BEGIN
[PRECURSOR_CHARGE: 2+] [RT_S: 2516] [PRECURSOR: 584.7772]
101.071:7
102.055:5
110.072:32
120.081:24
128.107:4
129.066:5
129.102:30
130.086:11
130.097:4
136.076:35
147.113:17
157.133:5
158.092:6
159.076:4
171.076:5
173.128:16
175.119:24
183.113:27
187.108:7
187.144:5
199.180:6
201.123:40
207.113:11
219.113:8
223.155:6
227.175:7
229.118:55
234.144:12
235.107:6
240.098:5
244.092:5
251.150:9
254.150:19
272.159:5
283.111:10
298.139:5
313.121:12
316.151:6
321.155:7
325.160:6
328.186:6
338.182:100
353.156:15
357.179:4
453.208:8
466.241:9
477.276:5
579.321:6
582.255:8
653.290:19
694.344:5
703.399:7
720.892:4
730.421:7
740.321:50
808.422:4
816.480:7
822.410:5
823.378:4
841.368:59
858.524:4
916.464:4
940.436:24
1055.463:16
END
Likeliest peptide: LDVTSAEDYR (confidence 0.99)
Chemical formula: C49H77N13O20; Monoisotopic mass: 1167.5408 Da; Cleavages seen: 9 of 9; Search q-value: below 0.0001; Residues the ladder does not order: none
Peak identities:
* 175.119 = y1
* 338.182 = y2
* 453.208 = y3
* 582.255 = y4
* 653.290 = y5
* 740.321 = y6
* 841.368 = y7
* 940.436 = y8
* 1055.463 = y9
* 229.118 = b2
* 328.186 = b3
* 158.092 = y1-17
* 321.155 = y2-17
* 201.123 = a2
* 159.076 = SA internal
* 298.139 = DVT-18 internal
* 316.151 = DVT internal
* 102.055 = imm E
* 136.076 = imm Y

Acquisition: Sample origin: Drosophila melanogaster. Proteins were cut into peptides with trypsin. For these measurements the instrument was Q Exactive and fragmentation was done by HCD.